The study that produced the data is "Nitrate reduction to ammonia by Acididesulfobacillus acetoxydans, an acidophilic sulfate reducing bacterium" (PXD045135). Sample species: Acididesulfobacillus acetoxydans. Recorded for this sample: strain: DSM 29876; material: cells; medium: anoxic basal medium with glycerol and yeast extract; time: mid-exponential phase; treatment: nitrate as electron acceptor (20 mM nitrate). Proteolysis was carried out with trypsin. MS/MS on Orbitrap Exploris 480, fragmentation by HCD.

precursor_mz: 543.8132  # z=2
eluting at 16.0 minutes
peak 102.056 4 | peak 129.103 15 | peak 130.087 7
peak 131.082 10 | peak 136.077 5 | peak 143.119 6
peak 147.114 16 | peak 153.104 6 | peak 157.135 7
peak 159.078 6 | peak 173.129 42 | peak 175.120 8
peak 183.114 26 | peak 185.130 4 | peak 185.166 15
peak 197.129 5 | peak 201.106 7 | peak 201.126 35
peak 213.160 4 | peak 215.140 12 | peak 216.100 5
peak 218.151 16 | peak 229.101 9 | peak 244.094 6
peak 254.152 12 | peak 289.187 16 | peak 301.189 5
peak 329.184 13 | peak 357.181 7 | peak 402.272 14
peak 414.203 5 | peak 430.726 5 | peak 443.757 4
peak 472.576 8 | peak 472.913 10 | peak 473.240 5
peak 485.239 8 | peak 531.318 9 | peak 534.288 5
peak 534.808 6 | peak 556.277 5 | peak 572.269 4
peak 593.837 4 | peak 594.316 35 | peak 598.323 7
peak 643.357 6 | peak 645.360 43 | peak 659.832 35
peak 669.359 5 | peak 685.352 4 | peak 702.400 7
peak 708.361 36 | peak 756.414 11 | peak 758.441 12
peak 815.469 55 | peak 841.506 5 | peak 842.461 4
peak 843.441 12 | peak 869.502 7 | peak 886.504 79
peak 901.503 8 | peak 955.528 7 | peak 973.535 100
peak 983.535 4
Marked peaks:
m/z 102.056: imm E
m/z 129.103: y1-H2O
m/z 130.087: y1-NH3
m/z 131.082: internal SA-CO
m/z 147.114: y1
m/z 157.135: internal IA-CO
m/z 159.078: internal SA
m/z 173.129: a2
m/z 183.114: b2-H2O
m/z 185.130: internal IA
m/z 201.126: b2
m/z 216.100: internal SAG
m/z 218.151: y2
m/z 244.094: internal NE
m/z 254.152: b3-H2O
m/z 289.187: y3
m/z 301.189: a4
m/z 329.184: b4
m/z 357.181: internal INE
m/z 402.272: y4
m/z 414.203: internal GINE
m/z 443.757: y9++
m/z 531.318: y5
m/z 534.808: precursor-H2O++
m/z 645.360: y6
m/z 685.352: b7
m/z 758.441: y7
m/z 815.469: y8
m/z 886.504: y9
m/z 955.528: y10-H2O
m/z 973.535: y10
Peptide matches: {"ISAGINEIAAK": "confident, 99%"}
Elemental formula: C47H83N13O16; Theoretical neutral mass: 1085.6081 Da; Precursor mass error: +3.5 ppm; Explained intensity: 65%; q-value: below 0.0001; Source protein: Methyl-accepting chemotaxis protein (MCP) signalling domain (DEACI_1067, A0A8S0WM98); Taxon: Acididesulfobacillus acetoxydans; Precursor neutral mass: 1085.612 Da; Residues the ladder does not order: none